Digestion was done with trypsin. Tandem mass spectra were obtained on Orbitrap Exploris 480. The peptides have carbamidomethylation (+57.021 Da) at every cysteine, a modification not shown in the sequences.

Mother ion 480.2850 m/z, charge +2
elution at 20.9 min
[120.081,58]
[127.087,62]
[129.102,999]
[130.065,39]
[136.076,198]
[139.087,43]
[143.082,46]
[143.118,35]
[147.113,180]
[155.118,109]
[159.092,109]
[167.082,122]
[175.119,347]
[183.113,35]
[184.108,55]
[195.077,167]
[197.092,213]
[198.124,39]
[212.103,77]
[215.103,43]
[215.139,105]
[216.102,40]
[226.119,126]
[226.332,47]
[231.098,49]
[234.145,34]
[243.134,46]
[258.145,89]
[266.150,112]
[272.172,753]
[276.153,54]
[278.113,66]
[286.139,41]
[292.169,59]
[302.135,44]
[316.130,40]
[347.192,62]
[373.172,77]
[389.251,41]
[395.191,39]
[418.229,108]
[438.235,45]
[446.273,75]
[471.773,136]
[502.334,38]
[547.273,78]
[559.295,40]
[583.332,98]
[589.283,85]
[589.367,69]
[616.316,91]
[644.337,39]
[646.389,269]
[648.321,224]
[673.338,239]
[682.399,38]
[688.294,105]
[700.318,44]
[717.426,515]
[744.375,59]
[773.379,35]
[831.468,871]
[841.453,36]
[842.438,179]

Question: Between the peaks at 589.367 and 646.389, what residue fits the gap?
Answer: The residue matching the gap of 57.022 is glycine (G), residue mass 57.021.

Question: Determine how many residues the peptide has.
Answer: The peptide is 9 residues long.

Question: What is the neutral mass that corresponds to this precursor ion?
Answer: 958.555 Da, calculated as (m/z − 1.00728) × 2.

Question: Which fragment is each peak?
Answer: 175.119: y1+; 226.119: b2-NH3+; 258.145: internal-GSL; 389.251: y3+; 471.773: p-NH3++; 502.334: y4+; 589.367: y5+; 646.389: y6+; 717.426: y7+; 831.468: y8+

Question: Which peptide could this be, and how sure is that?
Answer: {"KNAGSLLTR": "99%"}

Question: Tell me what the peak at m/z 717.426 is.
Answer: m/z 717.426 corresponds to y7+, i.e. the last 7 residues (AGSLLTR), charge 1+.